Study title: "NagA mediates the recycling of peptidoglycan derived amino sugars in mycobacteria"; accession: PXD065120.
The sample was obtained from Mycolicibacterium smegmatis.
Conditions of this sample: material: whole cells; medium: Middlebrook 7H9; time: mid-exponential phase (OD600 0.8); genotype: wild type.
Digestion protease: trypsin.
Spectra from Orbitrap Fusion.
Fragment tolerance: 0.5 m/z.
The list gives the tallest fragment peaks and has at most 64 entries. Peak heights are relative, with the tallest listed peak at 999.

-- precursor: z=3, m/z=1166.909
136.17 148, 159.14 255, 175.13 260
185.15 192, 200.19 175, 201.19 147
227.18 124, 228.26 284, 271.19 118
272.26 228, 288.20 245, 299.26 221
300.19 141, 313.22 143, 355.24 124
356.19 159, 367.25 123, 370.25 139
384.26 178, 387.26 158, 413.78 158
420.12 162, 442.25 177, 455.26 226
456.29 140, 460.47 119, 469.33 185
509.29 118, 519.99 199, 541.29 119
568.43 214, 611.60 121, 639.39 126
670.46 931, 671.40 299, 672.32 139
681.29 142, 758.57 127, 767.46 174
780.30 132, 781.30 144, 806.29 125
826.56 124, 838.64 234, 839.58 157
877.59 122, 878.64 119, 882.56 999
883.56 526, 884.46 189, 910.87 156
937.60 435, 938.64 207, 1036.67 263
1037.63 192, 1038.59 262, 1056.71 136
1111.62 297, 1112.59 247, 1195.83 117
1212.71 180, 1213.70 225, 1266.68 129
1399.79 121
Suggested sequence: RVQALAQAVVDDYDGDVTAIWTGGDPDGPEVLR
Confidence in the match: 99%
Cleavages seen: 16 of 32
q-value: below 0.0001
Organism: Mycolicibacterium smegmatis
Identified fragments:
| m/z | ion |
|---|---|
| 136.17 | imm Y |
| 159.14 | imm W |
| 175.13 | y1 |
| 228.26 | a2 or b4++ |
| 271.19 | y2-NH3 |
| 288.20 | y2 |
| 367.25 | b3-NH3 |
| 370.25 | y3-NH3 |
| 384.26 | b3 |
| 387.26 | y3 |
| 455.26 | b4 |
| 469.33 | b9++ |
| 568.43 | b5 |
| 639.39 | b6 |
| 670.46 | y6 |
| 671.40 | y6 iso1 |
| 767.46 | b7 |
| 838.64 | b8 |
| 839.58 | b8 iso1 |
| 882.56 | y8 |
| 883.56 | y8 iso1 |
| 937.60 | b9 |
| 938.64 | b9 iso1 |
| 1036.67 | b10 |
| 1037.63 | b10 iso1 |
| 1111.62 | y11 |
| 1112.59 | y11 iso1 |
| 1212.71 | y12 |
| 1266.68 | b12 |